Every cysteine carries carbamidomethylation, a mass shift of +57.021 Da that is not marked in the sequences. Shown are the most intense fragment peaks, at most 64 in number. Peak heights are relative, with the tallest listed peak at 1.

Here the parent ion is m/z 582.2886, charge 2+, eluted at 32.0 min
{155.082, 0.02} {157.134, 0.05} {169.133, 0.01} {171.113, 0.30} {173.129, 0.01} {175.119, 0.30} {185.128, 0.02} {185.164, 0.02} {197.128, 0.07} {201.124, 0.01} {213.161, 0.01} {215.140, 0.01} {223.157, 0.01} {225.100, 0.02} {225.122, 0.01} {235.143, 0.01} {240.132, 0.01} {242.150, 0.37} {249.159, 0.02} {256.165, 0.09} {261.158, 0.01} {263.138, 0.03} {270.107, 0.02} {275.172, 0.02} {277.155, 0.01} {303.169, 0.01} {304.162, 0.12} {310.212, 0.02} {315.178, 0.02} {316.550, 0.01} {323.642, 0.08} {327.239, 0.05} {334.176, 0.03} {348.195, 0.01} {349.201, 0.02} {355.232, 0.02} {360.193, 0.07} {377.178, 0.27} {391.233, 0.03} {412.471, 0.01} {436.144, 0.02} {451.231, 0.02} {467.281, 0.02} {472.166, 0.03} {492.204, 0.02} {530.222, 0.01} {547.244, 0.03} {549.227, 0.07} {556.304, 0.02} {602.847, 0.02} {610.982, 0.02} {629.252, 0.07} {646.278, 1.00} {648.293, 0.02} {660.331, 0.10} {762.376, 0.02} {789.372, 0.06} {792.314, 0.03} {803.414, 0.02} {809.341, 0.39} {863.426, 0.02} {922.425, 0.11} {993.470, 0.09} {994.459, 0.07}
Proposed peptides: {"VAALYPGDSDR": 0.99}
Molecular formula: C50H78N14O18; Monoisotopic mass: 1162.5619 Da; Intensity explained: 75%; Bond coverage: 8 of 10; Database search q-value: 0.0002
Ions assigned: 155.082 internal PG | 157.134 internal AL-CO | 171.113 b(2) | 175.119 y(1) | 185.128 internal AL | 242.150 b(3) | 249.159 internal LY-CO | 256.165 internal AAL | 270.107 internal PGD | 277.155 internal LY | 323.642 y(6)^2+ | 327.239 a(4) | 355.232 b(4) | 377.178 y(3) | 472.166 internal PGDSD | 492.204 y(4) | 549.227 y(5) | 629.252 y(6)-NH3 | 646.278 y(6) | 792.314 y(7)-NH3 | 809.341 y(7) | 922.425 y(8) | 993.470 y(9)

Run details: Sample conditions: organism: Carassius carassius. Proteins were digested with trypsin. For these measurements the instrument was Q Exactive.